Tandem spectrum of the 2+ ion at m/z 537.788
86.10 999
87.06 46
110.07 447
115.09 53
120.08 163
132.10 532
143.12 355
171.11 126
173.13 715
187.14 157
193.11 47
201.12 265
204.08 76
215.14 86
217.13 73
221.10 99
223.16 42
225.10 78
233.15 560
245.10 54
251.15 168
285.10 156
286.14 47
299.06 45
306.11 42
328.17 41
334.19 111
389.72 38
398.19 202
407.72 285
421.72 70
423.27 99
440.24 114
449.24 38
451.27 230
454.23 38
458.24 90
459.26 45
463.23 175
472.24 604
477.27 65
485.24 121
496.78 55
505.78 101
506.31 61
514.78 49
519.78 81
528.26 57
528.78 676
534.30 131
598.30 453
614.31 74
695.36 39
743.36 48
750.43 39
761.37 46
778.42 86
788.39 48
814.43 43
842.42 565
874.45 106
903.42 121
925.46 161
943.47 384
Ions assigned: y1 +I (132.10); y2 +T (233.15); y4 +PF (477.27); y6 +HM(ox) (761.37); y7 +L (874.45); b2 +SL (201.12); b4 +LH (451.27); b5 +M(ox) (598.30); b6 +P (695.36); b7 +F (842.42); b7++ (421.72); b8 +T (943.47); b8++ (472.24); y2-H2O (215.14); y4-H2O (459.26); y6-H2O (743.36); b4-H2O++ (217.13); b5-CH4SO (534.30); b7-CH4SO (778.42); b8-H2O (925.46); b8-H2O++ (463.23); a2 (173.13); a4 (423.27); a7 (814.43); precursor-H2O++ (528.78); int(LH-CO) (223.16); int(M(ox)P) (245.10); int(LH) (251.15); int(HM(ox)) (285.10); int(LHM(ox)) (398.19); imm(L/I) (86.10); imm(H) (110.07); imm(F) (120.08)
Best hit: SLLHM(ox)PFTI
Probability: 99%
Close rivals: none
Elemental formula: C50H79N11O13S | Theoretical neutral mass: 1073.5580 Da | From protein: Antigen peptide transporter 2 (TAP2, Q03519) | Species: Homo sapiens | Order taken from the database: S1-L2

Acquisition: Sample from Homo sapiens. Conditions of this sample: run type: fraction series; strain: SK-N-MC expressing HLA-A*02:01; material: cells; health: Ewing sarcoma; treatment: interferon gamma; dose: 100 IU/mL; time: 24 h; extract: HLA class I peptides (bb7.2 immunoprecipitation); fraction: 2. No digest: the peptides were measured without adding a protease. These are HCD spectra acquired on Orbitrap Fusion.